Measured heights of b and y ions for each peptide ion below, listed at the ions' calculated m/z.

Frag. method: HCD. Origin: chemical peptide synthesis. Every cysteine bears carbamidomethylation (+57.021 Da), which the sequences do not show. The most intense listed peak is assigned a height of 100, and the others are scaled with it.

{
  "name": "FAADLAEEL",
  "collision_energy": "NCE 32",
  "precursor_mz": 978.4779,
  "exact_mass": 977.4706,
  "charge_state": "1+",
  "productMz": [132.102, 219.113, 290.150, 405.177, 518.261, 589.298, 718.341],
  "abundance": [9, 66, 34, 100, 25, 10, 10],
  "ion": ["y1", "b2", "b3", "b4", "b5", "b6", "b7"]
}

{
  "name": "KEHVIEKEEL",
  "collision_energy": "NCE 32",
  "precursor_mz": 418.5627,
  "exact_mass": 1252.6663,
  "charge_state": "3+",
  "productMz": [132.102, 198.106, 247.640, 258.145, 304.182, 368.703, 390.187, 395.204, 494.272, 497.272, 518.282, 561.793, 563.293, 607.356, 647.325, 736.399, 760.409, 859.477],
  "abundance": [62, 7, 4, 39, 4, 14, 5, 100, 51, 7, 33, 3, 4, 9, 47, 11, 23, 3],
  "ion": ["y1", "b3^2+", "b4^2+", "b2", "b5^2+", "b6^2+", "y3", "b3", "b4", "b8^2+", "y4", "b9^2+", "y9^2+", "b5", "y5", "b6", "y6", "y7"]
}

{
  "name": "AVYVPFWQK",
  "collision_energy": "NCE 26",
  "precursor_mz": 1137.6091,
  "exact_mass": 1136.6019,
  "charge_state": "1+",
  "productMz": [275.171, 334.176, 433.245, 461.251, 608.319, 677.366, 705.372, 804.440, 863.445, 967.504, 991.504],
  "abundance": [2, 11, 4, 11, 2, 2, 100, 6, 7, 8, 5],
  "ion": ["y2", "b3", "b4", "y3", "y4", "b6", "y5", "y6", "b7", "y7", "b8"]
}

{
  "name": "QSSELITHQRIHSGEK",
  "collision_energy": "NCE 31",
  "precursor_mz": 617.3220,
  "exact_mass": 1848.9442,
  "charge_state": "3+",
  "productMz": [147.113, 216.098, 333.177, 420.209, 477.759, 546.289, 557.268, 596.813, 653.355, 709.897, 774.418, 817.934, 852.427, 861.450, 954.512],
  "abundance": [16, 13, 6, 16, 13, 32, 10, 100, 97, 65, 23, 71, 13, 39, 6],
  "ion": ["y1", "b2", "y3", "y4", "y8^2+", "y9^2+", "y5", "y10^2+", "y11^2+", "y12^2+", "y13^2+", "y14^2+", "b15^2+", "y15^2+", "y8"]
}

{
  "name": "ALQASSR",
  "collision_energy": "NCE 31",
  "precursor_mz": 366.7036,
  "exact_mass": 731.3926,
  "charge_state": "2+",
  "productMz": [175.119, 185.128, 262.151, 274.643, 313.187, 349.183, 420.220, 548.279, 661.363],
  "abundance": [19, 21, 8, 1, 4, 28, 70, 100, 3],
  "ion": ["y1", "b2", "y2", "y5^2+", "b3", "y3", "y4", "y5", "y6"]
}